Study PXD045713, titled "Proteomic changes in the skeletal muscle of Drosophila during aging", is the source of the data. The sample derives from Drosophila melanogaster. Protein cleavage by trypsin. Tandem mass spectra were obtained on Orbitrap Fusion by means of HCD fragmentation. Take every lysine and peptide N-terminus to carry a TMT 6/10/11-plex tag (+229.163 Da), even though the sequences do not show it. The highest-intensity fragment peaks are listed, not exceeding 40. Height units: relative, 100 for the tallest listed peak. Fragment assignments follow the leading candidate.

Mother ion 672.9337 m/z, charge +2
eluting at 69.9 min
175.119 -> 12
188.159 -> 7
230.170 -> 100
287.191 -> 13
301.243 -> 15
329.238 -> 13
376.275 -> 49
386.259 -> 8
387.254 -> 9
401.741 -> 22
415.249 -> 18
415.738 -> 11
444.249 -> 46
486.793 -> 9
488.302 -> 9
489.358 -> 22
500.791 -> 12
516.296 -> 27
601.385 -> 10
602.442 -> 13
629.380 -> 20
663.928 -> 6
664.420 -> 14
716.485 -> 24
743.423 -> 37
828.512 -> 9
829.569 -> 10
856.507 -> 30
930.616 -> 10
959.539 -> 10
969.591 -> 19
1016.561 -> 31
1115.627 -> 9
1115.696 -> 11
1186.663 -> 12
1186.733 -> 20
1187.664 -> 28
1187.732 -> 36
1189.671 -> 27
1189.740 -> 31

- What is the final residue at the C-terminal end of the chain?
  Lysine, K.

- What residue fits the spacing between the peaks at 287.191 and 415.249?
  Observed 128.058, residue mass 128.059, matched to glutamine (Q).

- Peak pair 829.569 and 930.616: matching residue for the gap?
  The distance between the peaks is 101.047, which fits the residue mass of threonine (T), 101.048.

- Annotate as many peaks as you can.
  376.275 is y1 +K, 489.358 is y2 +L, 602.442 is y3 +L, 716.485 is y4 +N, 829.569 is y5 +I, 930.616 is y6 +T, 287.191 is b1 +G, 415.249 is b2 +Q, 516.296 is b3 +T, 629.380 is b4 +I, 743.423 is b5 +N, 856.507 is b6 +L, 969.591 is b7 +L, 387.254 is a2, 488.302 is a3, 601.385 is a4, 828.512 is a6, 663.928 is parent-H2O++, 664.420 is parent-NH3++, 230.170 is intact tag

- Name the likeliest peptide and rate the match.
  GQTINLLK
Est. probability: 99%
Other contenders: -

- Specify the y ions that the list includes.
  y1, y2, y3, y4, y5 and y6.

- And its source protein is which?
  Phosphatidylinositol 4-kinase alpha (Pi4KIIIalpha, Q9U1K8), residues 2109 to 2116.